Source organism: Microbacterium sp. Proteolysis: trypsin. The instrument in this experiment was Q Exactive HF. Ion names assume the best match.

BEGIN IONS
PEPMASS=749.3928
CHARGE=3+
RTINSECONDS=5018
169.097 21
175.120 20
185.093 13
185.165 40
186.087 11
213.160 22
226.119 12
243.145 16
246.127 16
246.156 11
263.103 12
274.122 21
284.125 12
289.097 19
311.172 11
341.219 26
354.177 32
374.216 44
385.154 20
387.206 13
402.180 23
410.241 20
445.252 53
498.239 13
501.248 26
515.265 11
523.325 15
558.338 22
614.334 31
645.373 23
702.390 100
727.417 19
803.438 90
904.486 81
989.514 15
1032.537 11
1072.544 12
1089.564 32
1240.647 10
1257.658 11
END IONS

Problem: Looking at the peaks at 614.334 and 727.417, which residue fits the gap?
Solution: The observed gap, 113.083, agrees with the residue mass of leucine or isoleucine (L/I), 113.084.

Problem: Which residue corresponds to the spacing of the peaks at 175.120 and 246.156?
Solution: The gap is 71.036, which matches alanine (A), residue mass 71.037.

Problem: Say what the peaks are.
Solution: 175.12 (y1), 246.16 (y2), 374.22 (y4), 445.25 (y5), 558.34 (y6), 645.37 (y7), 702.39 (y8), 803.44 (y9), 904.49 (y10), 1032.54 (y11), 1089.56 (y12), 1257.66 (y14), 213.16 (b2), 341.22 (b3), 501.25 (b4), 614.33 (b5), 727.42 (b6), 989.51 (b8), 1072.54 (y12-NH3), 185.17 (a2), 169.10 (internal PA), 186.09 (internal GQ), 226.12 (internal PAG), 246.13 (internal C[Carbamidomethyl]I-CO), 263.10 (internal FD), 274.12 (internal C[Carbamidomethyl]I), 284.13 (internal DPA), 289.10 (internal QC[Carbamidomethyl]), 354.18 (internal PAGQ), 387.21 (internal C[Carbamidomethyl]II), 402.18 (internal IQC[Carbamidomethyl]), 515.27 (internal IQC[Carbamidomethyl]I)

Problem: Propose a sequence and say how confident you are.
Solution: VIQC[Carbamidomethyl]IIFDPAGQTTGSLAGAAR
Confidence: 0.99